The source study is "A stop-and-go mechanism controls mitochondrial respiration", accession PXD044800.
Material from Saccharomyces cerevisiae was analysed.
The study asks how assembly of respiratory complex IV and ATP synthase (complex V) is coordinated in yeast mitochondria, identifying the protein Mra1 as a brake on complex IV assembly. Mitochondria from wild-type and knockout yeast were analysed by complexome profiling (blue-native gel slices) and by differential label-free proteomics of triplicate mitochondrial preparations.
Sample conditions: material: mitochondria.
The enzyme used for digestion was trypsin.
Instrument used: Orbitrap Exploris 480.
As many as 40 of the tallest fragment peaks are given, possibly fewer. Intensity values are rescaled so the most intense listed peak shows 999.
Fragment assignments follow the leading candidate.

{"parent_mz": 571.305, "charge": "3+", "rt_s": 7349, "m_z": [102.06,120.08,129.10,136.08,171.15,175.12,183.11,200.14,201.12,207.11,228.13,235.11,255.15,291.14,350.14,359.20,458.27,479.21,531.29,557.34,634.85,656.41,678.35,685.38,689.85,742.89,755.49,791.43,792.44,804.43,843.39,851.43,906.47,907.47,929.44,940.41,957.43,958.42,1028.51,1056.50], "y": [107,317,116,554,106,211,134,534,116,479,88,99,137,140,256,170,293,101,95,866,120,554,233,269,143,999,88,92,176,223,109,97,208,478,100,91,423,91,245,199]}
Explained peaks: -
Rank 1: no peptide assigned